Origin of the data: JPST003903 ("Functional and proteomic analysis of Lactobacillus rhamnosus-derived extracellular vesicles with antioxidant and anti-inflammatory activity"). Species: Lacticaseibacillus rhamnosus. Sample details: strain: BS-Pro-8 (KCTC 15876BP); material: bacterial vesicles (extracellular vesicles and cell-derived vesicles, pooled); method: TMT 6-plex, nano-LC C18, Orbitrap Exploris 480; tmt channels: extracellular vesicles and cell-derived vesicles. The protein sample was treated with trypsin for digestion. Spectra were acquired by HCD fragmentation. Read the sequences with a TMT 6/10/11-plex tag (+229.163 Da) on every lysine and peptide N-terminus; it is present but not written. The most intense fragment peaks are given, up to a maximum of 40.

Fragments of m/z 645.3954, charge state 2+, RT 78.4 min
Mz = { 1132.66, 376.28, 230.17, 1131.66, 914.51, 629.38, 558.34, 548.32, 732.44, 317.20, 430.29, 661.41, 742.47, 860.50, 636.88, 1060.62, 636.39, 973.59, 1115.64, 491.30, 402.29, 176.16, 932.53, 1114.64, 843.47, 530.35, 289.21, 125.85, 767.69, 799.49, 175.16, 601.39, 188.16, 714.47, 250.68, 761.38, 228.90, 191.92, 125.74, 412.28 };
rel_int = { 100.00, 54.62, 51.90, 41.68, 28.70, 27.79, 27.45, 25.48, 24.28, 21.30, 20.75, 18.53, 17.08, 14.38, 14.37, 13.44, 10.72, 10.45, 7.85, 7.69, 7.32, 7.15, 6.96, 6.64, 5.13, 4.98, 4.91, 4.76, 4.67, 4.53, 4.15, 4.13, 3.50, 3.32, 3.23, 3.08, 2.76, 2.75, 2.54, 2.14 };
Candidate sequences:
  SLQALGDK - very strong
Chemical formula: C51[13C]8H102N12[15N]2O17 | Theoretical neutral mass: 1288.7756 Da | Backbone bonds with an ion: 7 of 7 | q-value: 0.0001 | Observed mass: 1288.776 Da
Peaks accounted for: y1 = 376.28 | tag ion = 230.17 | b7 = 914.51 | b4 = 629.38 | b3 = 558.34 | y3 = 548.32 | y5 = 732.44 | b1 = 317.20 | b2 = 430.29 | y4 = 661.41 | b5 = 742.47 | y6 = 860.50 | prec-NH3++ = 636.88 | prec-H2O++ = 636.39 | y7 = 973.59 | y2 = 491.30 | a2 = 402.29 | y6-NH3 = 843.47 | a3 = 530.35 | a1 = 289.21 | b6 = 799.49 | a4 = 601.39 | a5 = 714.47 | b2-H2O = 412.28